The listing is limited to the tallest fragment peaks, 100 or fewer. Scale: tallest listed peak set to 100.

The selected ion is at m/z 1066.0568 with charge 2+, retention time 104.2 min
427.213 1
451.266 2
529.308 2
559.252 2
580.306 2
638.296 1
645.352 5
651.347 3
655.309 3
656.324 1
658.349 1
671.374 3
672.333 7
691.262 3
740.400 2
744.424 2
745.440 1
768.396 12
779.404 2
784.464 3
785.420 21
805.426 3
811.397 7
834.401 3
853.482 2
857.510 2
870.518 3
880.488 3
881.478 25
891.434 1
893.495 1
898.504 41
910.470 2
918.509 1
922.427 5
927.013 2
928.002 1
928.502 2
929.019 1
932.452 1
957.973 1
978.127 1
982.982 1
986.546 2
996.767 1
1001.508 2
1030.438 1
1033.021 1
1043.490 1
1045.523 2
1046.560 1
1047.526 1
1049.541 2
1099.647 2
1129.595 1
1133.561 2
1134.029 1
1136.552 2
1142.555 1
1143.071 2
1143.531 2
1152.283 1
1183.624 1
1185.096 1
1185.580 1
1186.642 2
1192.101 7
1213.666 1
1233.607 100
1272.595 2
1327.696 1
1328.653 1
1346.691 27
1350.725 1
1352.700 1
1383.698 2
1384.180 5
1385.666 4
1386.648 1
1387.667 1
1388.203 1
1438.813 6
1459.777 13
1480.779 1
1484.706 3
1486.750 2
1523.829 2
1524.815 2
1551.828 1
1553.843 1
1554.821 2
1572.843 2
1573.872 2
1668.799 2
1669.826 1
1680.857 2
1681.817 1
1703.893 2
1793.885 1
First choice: NDVVMILLPDELQAEIYR - very strong, 99%
Formula: C95H155N23O30S | Cleavages seen: 10 of 17 | Precursor neutral mass: 2130.099 Da | Stretches of unproven order: N1-V4, D10-L12, I16-R18
Fragment assignments:
mz,ion
451.266,y3
580.306,y4
651.347,y5
779.404,y6
1136.552,y9
1233.607,y10
1346.691,y11
1459.777,y12
1572.843,y13
1703.893,y14
559.252,b5
672.333,b6
785.420,b7
898.504,b8
1352.700,b12
1480.779,b13
1551.828,b14
1680.857,b15
655.309,b6-NH3
768.396,b7-NH3
880.488,b8-H2O
881.478,b8-NH3

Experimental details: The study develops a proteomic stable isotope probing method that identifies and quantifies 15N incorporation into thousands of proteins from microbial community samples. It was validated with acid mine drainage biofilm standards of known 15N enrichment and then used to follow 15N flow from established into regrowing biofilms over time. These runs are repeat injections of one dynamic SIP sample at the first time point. Chemoautotrophic acid mine drainage biofilms grown in laboratory bioreactors with (15NH4)2SO4 as nitrogen source; whole-cell protein extract digested and analysed by LC-MS/MS on an LTQ Orbitrap Velos with Orbitrap MS2. Sample details: organism: acid mine drainage microbial community; material: biofilm; time: time point 0; setting: laboratory bioreactor, 40 °C, aerobic. Digestion protease: trypsin. Setup: LTQ Orbitrap Velos, CID.